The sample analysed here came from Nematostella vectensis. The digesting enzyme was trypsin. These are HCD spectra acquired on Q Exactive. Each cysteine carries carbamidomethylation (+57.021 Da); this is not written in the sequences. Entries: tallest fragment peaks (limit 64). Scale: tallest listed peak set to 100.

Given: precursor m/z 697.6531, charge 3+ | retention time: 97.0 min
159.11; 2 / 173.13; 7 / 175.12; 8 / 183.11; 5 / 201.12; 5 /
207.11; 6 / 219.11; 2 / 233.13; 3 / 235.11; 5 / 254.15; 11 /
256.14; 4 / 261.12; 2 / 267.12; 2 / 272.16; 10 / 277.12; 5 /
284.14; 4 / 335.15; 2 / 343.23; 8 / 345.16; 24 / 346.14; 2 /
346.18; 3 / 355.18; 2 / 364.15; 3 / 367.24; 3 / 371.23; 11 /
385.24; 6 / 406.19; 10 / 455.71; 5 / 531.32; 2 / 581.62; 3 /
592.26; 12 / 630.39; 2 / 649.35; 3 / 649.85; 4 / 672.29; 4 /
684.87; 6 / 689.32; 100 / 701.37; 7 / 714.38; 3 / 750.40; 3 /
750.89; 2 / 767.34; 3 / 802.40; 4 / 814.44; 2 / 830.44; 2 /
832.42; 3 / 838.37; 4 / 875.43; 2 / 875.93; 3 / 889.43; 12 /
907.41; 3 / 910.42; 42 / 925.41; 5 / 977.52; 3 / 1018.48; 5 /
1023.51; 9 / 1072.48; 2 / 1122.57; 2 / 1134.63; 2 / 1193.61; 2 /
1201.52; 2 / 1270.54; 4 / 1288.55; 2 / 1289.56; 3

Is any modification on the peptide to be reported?
No reportable modification.

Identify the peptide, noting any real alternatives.
* TDTCTFLSFESLPWACR [probable]

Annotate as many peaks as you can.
[(173.13, "internal-LS-CO"), (175.12, "y1"), (183.11, "internal-LS-H2O"), (201.12, "internal-LS"), (207.11, "internal-SF-CO"), (235.11, "internal-SF"), (256.14, "internal-PW-CO"), (277.12, "internal-FE"), (284.14, "internal-PW"), (335.15, "y2"), (345.16, "y5²⁺"), (346.14, "internal-SFE-H2O"), (355.18, "internal-PWA"), (364.15, "internal-SFE"), (406.19, "y3"), (592.26, "y4"), (672.29, "y5-NH3"), (689.32, "y5"), (802.40, "y6"), (889.43, "y7"), (1018.48, "y8")]

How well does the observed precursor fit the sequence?
Taking 697.6485 as the calculated m/z, the error equals +6.6 ppm.

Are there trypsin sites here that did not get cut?
No missed cleavages.

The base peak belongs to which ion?
The identity of the m/z 689.32 peak is y5: the last 5 residues (PWACR), charge 1+.

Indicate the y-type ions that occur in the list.
y1, y2, y3, y4, y5, y6, y7 and y8.